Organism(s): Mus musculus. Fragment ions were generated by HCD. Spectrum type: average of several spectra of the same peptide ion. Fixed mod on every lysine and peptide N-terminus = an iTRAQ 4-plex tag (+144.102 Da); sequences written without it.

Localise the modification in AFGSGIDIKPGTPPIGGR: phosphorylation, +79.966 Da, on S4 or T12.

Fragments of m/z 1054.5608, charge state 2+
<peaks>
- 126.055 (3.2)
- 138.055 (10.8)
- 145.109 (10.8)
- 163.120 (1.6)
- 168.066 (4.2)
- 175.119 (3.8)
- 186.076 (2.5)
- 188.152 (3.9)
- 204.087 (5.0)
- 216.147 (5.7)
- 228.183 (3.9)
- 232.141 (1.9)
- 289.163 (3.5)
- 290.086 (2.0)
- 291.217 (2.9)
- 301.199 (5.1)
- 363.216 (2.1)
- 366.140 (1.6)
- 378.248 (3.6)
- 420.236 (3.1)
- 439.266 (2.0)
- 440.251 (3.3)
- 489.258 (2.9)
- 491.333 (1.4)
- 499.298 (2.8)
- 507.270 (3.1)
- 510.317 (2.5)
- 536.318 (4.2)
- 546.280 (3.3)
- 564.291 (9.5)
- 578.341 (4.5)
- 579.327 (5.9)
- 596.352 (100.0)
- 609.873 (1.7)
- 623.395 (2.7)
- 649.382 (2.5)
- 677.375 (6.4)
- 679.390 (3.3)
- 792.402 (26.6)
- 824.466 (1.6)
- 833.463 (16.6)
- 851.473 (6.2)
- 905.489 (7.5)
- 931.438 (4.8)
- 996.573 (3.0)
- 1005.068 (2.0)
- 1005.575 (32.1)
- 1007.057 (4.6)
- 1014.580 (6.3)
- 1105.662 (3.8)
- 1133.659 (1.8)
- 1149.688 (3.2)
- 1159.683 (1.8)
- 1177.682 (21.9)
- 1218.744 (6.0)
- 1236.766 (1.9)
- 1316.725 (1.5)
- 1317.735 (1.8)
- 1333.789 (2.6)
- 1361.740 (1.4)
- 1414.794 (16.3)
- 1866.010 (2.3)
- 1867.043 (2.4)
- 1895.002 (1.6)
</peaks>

Supporting ion data: b5 at 564.291, b7 at 792.402 and b9 at 1177.682. Fit: T12, not S4. T12 is the modified position, so the peptide reads AFGSGIDIKPGT[Phospho]PPIGGR.

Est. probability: 99%
What each peak is: 145.109 (whole tag), 175.119 (y1), 188.152 (a1), 216.147 (b1), 232.141 (y2), 289.163 (y3), 363.216 (b2), 420.236 (b3), 489.258 (b4-H2O), 499.298 (y5), 507.270 (b4), 546.280 (b5-H2O), 564.291 (b5), 579.327 (y6-NH3), 596.352 (y6), 609.873 (y11-H3PO4++), 649.382 (a6), 677.375 (b6), 679.390 (y7-H3PO4), 792.402 (b7), 824.466 (y16-H3PO4++), 833.463 (y9-H3PO4), 905.489 (b8), 931.438 (y9), 1005.575 (precursor-H3PO4++), 1105.662 (y10-H3PO4), 1149.688 (a9), 1159.683 (b9-H2O), 1177.682 (b9), 1218.744 (y11-H3PO4), 1316.725 (y11), 1317.735 (y11 13C), 1414.794 (b12-H3PO4)